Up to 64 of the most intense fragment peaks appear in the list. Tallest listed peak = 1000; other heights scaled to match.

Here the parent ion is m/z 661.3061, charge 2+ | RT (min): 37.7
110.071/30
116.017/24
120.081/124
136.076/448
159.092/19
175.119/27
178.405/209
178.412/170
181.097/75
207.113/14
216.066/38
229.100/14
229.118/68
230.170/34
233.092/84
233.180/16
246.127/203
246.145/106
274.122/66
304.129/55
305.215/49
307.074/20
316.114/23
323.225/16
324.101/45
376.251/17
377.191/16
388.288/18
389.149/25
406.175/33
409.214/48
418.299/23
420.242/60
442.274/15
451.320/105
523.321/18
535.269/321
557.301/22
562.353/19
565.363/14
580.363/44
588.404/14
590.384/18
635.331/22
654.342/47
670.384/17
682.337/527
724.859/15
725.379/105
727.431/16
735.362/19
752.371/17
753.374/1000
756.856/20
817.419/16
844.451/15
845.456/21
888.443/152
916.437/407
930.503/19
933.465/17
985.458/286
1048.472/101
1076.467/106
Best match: (tmtpro)-DDFAYC(cam)LN - 99%
Theoretical neutral mass: 1320.5981 Da
Precursor error: -0.3 ppm
Matched intensity: 70%
Protein match: Four and a half LIM domains protein 2 (FHL2, Q14192)
Position in protein: 204-211
Precursor neutral mass: 1320.598 Da
Specificity: one end was not made by the enzyme
Residues the ladder does not order: L7-N8
Fragment assignments: imm(F) = 120.08; imm(Y) = 136.08; y2-NH3 = 229.12; int C(cam)L-CO = 246.13; y2 = 246.15; int C(cam)L = 274.12; whole tag = 305.22; int YC(cam) = 324.10; y3-NH3 = 389.15; y3 = 406.18; b1 = 420.24; b2 = 535.27; a3 = 654.34; b3 = 682.34; a4 = 725.38; b4-H2O = 735.36; b4 = 753.37; a5 = 888.44; b5 = 916.44; a6 = 1048.47; b6 = 1076.47

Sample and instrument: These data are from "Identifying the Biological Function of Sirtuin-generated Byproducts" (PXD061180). The biological material was derived from Homo sapiens. Experimental condition: strain: HCT116; material: cell lysate; extract: soluble fraction after 48-58 °C heat gradient; multiplexed treatments: water control, O-acetyl-ADP-ribose, ADP-ribose, nicotinamide, NAD, AMP (1 mM each). Digestion of the proteins employed trypsin. The peptide ions were fragmented by HCD; the mass spectrometer was Orbitrap Fusion Lumos.